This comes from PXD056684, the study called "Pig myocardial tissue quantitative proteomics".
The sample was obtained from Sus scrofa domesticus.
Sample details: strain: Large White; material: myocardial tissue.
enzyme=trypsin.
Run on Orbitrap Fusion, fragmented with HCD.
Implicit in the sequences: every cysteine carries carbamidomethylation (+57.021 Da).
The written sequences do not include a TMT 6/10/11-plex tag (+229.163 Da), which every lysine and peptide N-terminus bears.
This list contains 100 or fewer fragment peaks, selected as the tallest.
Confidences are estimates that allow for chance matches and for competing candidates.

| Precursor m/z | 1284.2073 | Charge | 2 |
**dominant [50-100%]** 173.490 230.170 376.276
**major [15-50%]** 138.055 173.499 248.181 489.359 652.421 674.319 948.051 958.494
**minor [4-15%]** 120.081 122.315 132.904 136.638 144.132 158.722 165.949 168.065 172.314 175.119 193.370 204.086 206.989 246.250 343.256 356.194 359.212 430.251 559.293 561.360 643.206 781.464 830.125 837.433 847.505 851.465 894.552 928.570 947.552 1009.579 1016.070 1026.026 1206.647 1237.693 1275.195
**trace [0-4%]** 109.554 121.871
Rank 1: EAEDAEKVVEDIEYLK
Assignment confidence: high
Stretches of unproven order: A5-E6, K7-V8, V9-E10
Ion assignments: 230.17 tag ion, 359.21 b1+, 376.28 y1+, 430.25 b2+, 489.36 y2+, 559.29 b3+, 652.42 y3+, 674.32 b4+, 781.46 y4+, 837.43 b11++, 847.51 y10++, 894.55 y5+, 947.55 y12++, 948.05 y12++ isotope, 958.49 b13++, 1009.58 y6+, 1237.69 y8+, 1275.20 p-H2O++